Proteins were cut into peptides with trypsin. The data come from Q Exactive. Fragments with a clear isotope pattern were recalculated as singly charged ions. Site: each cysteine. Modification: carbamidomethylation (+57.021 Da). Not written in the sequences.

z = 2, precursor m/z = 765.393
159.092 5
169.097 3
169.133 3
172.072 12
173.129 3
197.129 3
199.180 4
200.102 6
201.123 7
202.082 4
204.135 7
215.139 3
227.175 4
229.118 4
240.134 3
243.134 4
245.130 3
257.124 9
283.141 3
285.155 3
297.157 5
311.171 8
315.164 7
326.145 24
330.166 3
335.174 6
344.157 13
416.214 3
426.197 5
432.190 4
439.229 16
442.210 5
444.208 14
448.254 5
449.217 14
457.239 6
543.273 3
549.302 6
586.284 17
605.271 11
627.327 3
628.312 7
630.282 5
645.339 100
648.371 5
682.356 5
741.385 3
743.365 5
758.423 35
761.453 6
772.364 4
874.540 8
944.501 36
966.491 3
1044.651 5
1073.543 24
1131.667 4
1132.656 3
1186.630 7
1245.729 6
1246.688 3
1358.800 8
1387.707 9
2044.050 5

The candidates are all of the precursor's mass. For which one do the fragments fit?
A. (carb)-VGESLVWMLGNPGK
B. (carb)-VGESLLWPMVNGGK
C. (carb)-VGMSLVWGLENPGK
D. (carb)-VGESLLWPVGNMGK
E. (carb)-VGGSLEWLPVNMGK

Answer: E
Matched b and y fragment ions: 3 for A, 3 for B, 3 for C, 5 for D and 15 for E.

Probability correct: 90%
What each peak is: 204.14 y2+, 335.17 y3+, 449.22 y4+, 645.34 y6+, 758.42 y7+, 944.50 y8+, 1073.54 y9+, 1186.63 y10+, 1387.71 y13+, 200.10 b2+, 257.12 b3+, 344.16 b4+, 457.24 b5+, 586.28 b6+, 772.36 b7+, 432.19 y4-NH3+, 628.31 y6-NH3+, 326.15 b4-H2O+, 439.23 b5-H2O+, 169.13 internal PV-CO, 173.13 internal SL-CO, 197.13 internal PV, 201.12 internal SL, 202.08 internal GGS, 215.14 internal LE-CO, 243.13 internal LE, 311.17 internal PVN, 315.16 internal GGSL, 330.17 internal SLE, 442.21 internal PVNM, 159.09 Imm-W